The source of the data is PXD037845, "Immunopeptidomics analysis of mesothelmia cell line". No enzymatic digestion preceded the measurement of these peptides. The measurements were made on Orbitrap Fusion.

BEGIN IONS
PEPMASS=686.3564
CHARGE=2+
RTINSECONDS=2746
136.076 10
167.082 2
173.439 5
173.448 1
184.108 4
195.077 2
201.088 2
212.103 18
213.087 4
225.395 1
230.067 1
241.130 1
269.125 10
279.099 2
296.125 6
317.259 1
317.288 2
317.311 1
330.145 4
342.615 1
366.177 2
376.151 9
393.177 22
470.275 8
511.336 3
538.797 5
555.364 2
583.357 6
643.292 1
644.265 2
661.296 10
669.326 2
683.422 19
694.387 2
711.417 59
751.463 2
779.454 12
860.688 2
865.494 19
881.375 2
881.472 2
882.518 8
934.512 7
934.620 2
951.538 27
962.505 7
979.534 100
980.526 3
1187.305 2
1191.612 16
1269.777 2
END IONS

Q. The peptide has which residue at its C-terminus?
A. Y, tyrosine.

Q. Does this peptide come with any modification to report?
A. Nope.

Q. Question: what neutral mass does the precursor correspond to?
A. Using (m/z − 1.00728) × 2, the mass is 1370.698 Da.

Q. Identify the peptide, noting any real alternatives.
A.
1. AELRIQPGNPNY - 0.99

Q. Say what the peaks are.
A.
ion	m/z
b9	979.534
b6	711.417
a9	951.538
y3	393.177
b8	865.494
a6	683.422
internal-NP	212.103
immonium Y	136.076
internal-PGN	269.125
y6	661.296
y3-17	376.151
b4	470.275
b9-17	962.505
b5	583.357
y2	296.125
b10^2+	538.797
internal-NP-28	184.108
internal-LRIQ	511.336
a5	555.364
y2-17	279.099
b6-17	694.387
internal-PGNP	366.177
b2	201.088
y6-17	644.265

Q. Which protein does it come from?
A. AP-2 complex subunit beta (AP2B1, P63010), residues 901 to 912.

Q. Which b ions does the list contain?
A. b2, b4, b5, b6, b8, b9 and b10.